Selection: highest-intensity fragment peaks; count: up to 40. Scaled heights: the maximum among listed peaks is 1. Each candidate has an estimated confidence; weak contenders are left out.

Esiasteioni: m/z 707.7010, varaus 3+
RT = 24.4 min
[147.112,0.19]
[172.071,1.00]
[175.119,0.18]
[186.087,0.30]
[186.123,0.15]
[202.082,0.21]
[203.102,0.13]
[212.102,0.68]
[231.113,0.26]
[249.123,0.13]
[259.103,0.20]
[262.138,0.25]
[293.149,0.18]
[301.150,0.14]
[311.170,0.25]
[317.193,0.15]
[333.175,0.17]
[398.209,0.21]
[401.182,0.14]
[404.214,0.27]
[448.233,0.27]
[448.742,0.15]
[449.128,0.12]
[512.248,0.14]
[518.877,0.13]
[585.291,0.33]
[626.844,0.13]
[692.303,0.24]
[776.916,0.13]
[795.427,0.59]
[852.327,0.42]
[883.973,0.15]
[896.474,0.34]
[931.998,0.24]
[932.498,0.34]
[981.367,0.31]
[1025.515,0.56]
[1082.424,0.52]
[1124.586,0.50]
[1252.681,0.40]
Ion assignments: b2 (172.07), y1 (175.12), internal SN (202.08), internal PN (212.10), b3 (259.10), y5 2+ (293.15), internal NVS (301.15), internal PNV (311.17), y3 (317.19), y4 (448.23), y8 2+ (448.74), internal PNVSN (512.25), y5 (585.29), y11 2+ (626.84), y14 2+ (776.92), y7 (795.43), y8 (896.47), y17 2+ (932.00), y17 2+ 13C (932.50), y9 (1025.52), y10 (1124.59), y11 (1252.68)
Potential peptides: {"(carb)-GASPNVSNVKVETPLHMAAR": 0.99}
Mods: carbamylation on the N-terminus; Calculated mass: 2120.0797 Da; Share of listed intensity explained: 63%; Bonds covered: 12 of 19; From protein: Ankyrin-1 (ANK1, P16157); Species: Homo sapiens; Measured neutral mass: 2120.081 Da; Residues the ladder does not order: G1-A2, P4-V6, S7-V9, P14-L15

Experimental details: Material from Homo sapiens was analysed. Sample conditions: material: lung tissue; clinical group: adjacent non-tumor lung; method: label-free LC-MS/MS, Q Exactive, basic reversed-phase fractionation; fraction: bRPLC fraction 10. For digestion, trypsin was used. Dissociation method: HCD.